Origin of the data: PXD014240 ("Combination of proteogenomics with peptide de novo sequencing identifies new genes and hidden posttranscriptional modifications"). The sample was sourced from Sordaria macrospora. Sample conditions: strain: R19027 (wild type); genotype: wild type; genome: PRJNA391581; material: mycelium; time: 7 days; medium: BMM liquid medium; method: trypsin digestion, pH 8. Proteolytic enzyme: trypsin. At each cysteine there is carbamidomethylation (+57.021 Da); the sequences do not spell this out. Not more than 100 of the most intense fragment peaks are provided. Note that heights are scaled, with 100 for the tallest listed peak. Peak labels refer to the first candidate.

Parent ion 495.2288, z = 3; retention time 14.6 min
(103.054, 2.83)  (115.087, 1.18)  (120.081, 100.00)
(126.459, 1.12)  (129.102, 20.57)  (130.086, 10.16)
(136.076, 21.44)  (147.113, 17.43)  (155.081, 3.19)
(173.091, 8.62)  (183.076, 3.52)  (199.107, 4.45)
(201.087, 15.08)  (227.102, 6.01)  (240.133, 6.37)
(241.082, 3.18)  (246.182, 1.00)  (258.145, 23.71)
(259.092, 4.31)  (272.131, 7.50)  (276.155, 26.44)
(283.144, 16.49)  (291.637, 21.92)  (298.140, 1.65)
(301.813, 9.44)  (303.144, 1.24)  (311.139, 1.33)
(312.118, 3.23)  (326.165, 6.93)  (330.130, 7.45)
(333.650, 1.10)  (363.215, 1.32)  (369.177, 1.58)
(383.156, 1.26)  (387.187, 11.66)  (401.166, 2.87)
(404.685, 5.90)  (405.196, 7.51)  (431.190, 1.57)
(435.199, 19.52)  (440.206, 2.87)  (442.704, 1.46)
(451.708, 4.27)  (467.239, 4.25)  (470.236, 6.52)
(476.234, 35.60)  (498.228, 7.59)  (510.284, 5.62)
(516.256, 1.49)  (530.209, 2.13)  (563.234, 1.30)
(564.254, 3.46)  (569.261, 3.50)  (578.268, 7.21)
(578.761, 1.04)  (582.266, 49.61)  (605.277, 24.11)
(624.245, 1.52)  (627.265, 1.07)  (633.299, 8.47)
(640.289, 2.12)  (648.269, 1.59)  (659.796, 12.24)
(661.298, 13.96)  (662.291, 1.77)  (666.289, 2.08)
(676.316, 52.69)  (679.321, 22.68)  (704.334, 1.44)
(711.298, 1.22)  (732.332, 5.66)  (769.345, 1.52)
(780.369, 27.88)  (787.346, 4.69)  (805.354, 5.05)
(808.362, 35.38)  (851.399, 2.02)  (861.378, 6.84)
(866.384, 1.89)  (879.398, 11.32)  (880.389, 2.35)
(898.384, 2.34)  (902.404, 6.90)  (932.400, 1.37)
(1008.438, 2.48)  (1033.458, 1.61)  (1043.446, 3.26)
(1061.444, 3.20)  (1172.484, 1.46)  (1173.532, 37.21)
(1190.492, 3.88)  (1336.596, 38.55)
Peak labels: {"147.11": "y1 +K", "276.16": "y2 +E", "405.20": "y3 +E", "476.23": "y4 +A", "605.28": "y5 +E", "303.14": "y5^2+", "676.32": "y6 +A", "805.35": "y7 +E", "902.40": "y8 +P", "451.71": "y8^2+", "1173.53": "y10 +RD", "1336.60": "y11 +Y", "311.14": "b2 +FY", "467.24": "b3 +R", "582.27": "b4 +D", "291.64": "b4^2+", "679.32": "b5 +P", "808.36": "b6 +E", "404.69": "b6^2+", "879.40": "b7 +A", "440.21": "b7^2+", "1008.44": "b8 +E", "129.10": "y1-H2O", "130.09": "y1-NH3", "258.15": "y2-H2O", "387.19": "y3-H2O", "787.35": "y7-H2O", "442.70": "y8-H2O^2+", "578.27": "y10-H2O^2+", "578.76": "y10-NH3^2+", "659.80": "y11-H2O^2+", "564.25": "b4-H2O", "662.29": "b5-NH3", "861.38": "b7-H2O", "283.14": "a2", "780.37": "a6", "851.40": "a7", "173.09": "int(EA-CO)", "183.08": "int(EA-H2O)", "199.11": "int(PE-CO)", "201.09": "int(EA)", "227.10": "int(PE)", "241.08": "int(EE-H2O)", "259.09": "int(EE)", "298.14": "int(PEA)", "312.12": "int(EAE-H2O)", "330.13": "int(EAE)", "401.17": "int(EAEA)", "435.20": "int(YRD)", "498.23": "int(RDPE)", "627.27": "int(PEAEAE)", "120.08": "imm. F", "136.08": "imm. Y"}
Likeliest peptide: FYRDPEAEAEEK
Probability: 99%
Could also be: n/a
PTMs: none | Formula: C65H94N16O24 | Calculated monoisotopic mass: 1482.6627 Da | Precursor mass error: +1.3 ppm | Backbone bonds with an ion: 11 of 11 | Observed mass: 1482.665 Da | Cleavage: one end was not made by the enzyme